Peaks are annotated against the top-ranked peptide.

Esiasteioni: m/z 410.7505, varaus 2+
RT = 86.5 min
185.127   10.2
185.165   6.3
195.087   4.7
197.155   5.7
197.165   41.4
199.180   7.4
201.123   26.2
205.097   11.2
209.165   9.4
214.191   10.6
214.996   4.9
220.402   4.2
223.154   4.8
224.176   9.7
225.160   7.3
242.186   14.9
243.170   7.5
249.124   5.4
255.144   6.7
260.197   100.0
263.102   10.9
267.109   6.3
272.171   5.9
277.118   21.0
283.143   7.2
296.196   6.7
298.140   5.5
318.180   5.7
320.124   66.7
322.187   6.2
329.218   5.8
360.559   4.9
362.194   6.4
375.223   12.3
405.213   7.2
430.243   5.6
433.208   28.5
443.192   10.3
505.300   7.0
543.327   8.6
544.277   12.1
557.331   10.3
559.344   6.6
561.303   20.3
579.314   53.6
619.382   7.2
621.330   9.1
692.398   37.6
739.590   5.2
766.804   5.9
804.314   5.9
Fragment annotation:
205.097	GF internal
214.191	a2
224.176	b2-H2O
225.160	b2-NH3
242.186	b2
243.170	y2-NH3
260.197	y2
263.102	FD internal
318.180	IGF internal
320.124	GFD internal
375.223	y3
433.208	IGFD internal
544.277	b5-NH3
561.303	b5
579.314	y5
692.398	y6
Proposed sequence: KIGFDLK
Match confidence: 99%
Formula: C39H65N9O10 | Mass error: +1.2 ppm | Share of listed intensity explained: 58% | Order taken from the database: G3-F4, L6-K7

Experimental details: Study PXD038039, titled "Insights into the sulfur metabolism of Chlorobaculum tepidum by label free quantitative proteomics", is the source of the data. Source species: Chlorobaculum tepidum TLS. Proteins were digested with trypsin. Spectra were acquired by HCD fragmentation.